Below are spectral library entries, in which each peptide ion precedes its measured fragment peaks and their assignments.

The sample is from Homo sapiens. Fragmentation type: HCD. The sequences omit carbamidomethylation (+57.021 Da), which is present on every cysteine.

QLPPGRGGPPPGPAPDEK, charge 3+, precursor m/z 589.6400
120.082 16
129.103 5 y_1-H2O
136.077 5
140.071 4
147.114 4 y_1
168.067 2
185.093 5
197.129 4
203.104 31
213.088 5
231.098 26
252.136 5 int PPG
258.146 13 y_2-H2O
268.651 9
276.156 21 y_2
314.683 5
323.173 5 int PGPA
328.668 9 y_6++
342.130 5 int PDE
372.196 4
372.705 5
380.711 4
381.206 14
404.726 4
418.723 5
420.723 16
429.729 20
454.230 12 y_9++
459.210 15
469.250 9
478.255 13
488.237 48 y_4
502.759 4 y_10++
503.259 5 y_10++ isotope
513.937 6
531.303 8
535.254 10 int PGPAPD
546.294 4
559.277 4 y_5
584.357 5
632.307 6
633.321 4
637.831 5 y_13++
642.338 4
656.328 27 y_6
682.310 5
694.371 9
711.391 6
713.348 34 y_7
721.879 14
733.403 6
760.412 25
761.398 77
767.907 48
792.390 4 y_8-H2O
810.402 100 y_8
832.434 6
836.439 8
858.450 9
879.480 6
907.455 38 y_9
1047.577 7
1109.589 7
1259.647 5
Confidence in the match: probable, 90%

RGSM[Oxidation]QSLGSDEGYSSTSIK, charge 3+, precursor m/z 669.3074
136.075 30 Imm-Y
147.113 9 y_1
203.066 5 int SD
233.116 4
242.076 12 int GSD-H2O
245.076 19 int DE
260.088 4 int GSD
260.197 5 y_2
291.144 8
294.951 4
302.097 4 int DEG
318.150 4
323.141 55 b_6-H2O++
332.109 5 int SDE
332.148 28 b_6++
347.228 13 y_3
355.069 5
359.027 24
361.024 27
365.685 8
366.976 5
371.119 8
379.684 11 b_7-H2O++
408.688 4 b_8-NH3++
417.201 12 b_8++
431.085 12
448.196 22 b_4
448.276 12 y_4
496.985 8
507.973 5
509.224 8 b_10-H2O++
535.312 20 y_5
576.254 22 b_5
599.286 5 b_6-CH4SO
606.774 4 y_12-H2O++
622.338 79 y_6
642.299 4
645.276 28 b_6-H2O
657.636 4
663.287 54 b_6
693.823 10
712.374 13 b_7-CH4SO
748.375 15 a_7
750.369 4
758.358 4 b_7-H2O
776.366 45 b_7
785.400 36 y_7
793.887 4
824.420 4 y_8-H2O
833.387 30 b_8
842.422 100 y_8
858.418 4
920.425 16 b_9
953.455 13 y_9-H2O
971.461 40 y_9
1035.447 23 b_10
1045.560 4
1086.497 25 y_10
1173.518 10 y_11
1212.551 11 y_12-H2O
1213.527 5 y_12-NH3
1221.521 14 b_12
1230.545 36 y_12
1981.366 4
Confidence in the match: secure, 99%

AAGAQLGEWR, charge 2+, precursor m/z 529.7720
101.071 26 Imm-Q
102.055 5 Imm-E
110.071 5
115.087 46 a_2
120.081 9
129.066 20 int AG
129.102 6
136.075 6
141.102 4
143.081 46 b_2
146.092 4
147.112 3
155.081 8
157.133 4
158.092 4 y_1-NH3
159.091 5 Imm-W
169.097 9
175.118 27 y_1
183.076 3
185.128 6
187.071 5 int GE
197.128 5
200.102 79 b_3
203.102 4
214.155 3 int QL-CO
215.138 4
217.129 4
226.118 6
242.149 4 int QL
243.145 25 a_4
257.124 23 int GAQ
271.139 18 b_4
288.165 5
311.134 6
328.161 8 int AGAQ
338.145 4
339.202 4
344.171 8 y_2-NH3
354.176 5
361.197 54 y_2
370.207 4 int GAQL
382.170 5 b_5-NH3
385.700 20 y_6-H2O++
394.705 4 y_6++
396.223 3
399.195 7 b_5
401.723 5
424.218 7
441.247 3
467.260 3
490.240 7 y_3
499.244 5
512.286 3 b_6
547.261 100 y_4
660.344 75 y_5
674.362 4
770.391 7 y_6-H2O
771.377 19 y_6-NH3
788.403 54 y_6
802.441 4
859.439 12 y_7
899.439 4 y_8-NH3
916.461 59 y_8
987.504 4 y_9
Confidence in the match: secure, 99%